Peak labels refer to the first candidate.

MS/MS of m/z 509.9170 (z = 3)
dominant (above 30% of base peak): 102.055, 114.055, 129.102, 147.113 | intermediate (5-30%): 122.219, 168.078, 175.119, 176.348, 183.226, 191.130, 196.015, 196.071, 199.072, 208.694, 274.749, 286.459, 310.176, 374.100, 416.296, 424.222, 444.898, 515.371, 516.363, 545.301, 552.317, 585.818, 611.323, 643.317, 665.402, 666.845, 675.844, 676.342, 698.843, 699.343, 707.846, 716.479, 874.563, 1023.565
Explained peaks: 102.055: Imm-E, 114.055: b1, 129.102: y1-H2O, 147.113: y1, 310.176: y2, 424.222: y3, 552.317: y4, 585.818: y9²⁺, 611.323: y10-CH4SO²⁺, 643.317: y10²⁺, 665.402: y5, 698.843: y11-H2O²⁺, 699.343: y11-NH3²⁺, 707.846: y11²⁺, 1023.565: y8
Interpretation: [Acetyl]-AEDM[Oxidation]ETKIKNYK 99%
Modified residues: acetylation on the N-terminus and oxidation on M4; Formula: C65H106N16O24S; Calculated mass: 1526.7287 Da; Intensity explained: 61%; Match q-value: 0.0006; From protein: Cytochrome c oxidase subunit 6B1 (COX6B1, P14854); Protein positions: 2-13; Stretches of unproven order: E5-K7

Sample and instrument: Taxon: Homo sapiens. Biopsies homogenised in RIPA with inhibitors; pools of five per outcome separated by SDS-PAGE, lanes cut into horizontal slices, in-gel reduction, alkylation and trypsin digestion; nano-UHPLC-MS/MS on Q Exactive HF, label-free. Conditions of this sample: run type: fraction series; material: kidney cortex biopsy, pooled; fraction: gel slice 24. Digest: trypsin. Run on Q Exactive HF.